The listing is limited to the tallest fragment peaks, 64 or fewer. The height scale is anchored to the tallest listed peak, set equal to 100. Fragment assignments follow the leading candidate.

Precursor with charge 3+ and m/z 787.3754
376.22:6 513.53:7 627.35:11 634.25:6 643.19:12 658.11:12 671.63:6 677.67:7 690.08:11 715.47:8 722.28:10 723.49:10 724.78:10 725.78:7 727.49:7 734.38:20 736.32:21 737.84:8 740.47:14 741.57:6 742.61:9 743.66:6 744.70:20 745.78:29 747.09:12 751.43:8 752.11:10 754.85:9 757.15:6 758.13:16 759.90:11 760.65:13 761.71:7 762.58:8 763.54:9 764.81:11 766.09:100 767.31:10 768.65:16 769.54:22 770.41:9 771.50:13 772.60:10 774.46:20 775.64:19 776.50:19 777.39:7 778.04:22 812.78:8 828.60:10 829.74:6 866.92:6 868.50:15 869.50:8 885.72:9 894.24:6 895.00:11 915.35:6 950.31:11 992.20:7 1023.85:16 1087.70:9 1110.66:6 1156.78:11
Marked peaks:
376.22,y3 +SNR
627.35,y5 +NH
740.47,y6 +L
868.50,y7 +Q
1110.66,y9 +EI
885.72,y15++
950.31,y16++ +E
1023.85,y17++ +M[Oxidation]
1087.70,y18++ +K
747.09,b12++
722.28,y6-H2O
737.84,b12-H2O++
741.57,y6 M+1
869.50,y7 M+1
Peptide call: K[Carboxymethyl]KM[Oxidation]EGDLNEMEIQLNHSNR [0.45]; or KK[Carboxymethyl]M[Oxidation]EGDLNEMEIQLNHSNR [0.25]
Observed mass: 2359.104 Da

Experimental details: Sample: Mus musculus. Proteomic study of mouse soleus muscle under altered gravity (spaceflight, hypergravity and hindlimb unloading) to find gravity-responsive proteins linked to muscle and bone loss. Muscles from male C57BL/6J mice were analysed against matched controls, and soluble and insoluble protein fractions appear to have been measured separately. Digestion was done with trypsin. The instrument was LTQ Orbitrap Elite, and the fragmentation method was CID. Low-resolution MS/MS; allow 0.5 m/z on fragment masses.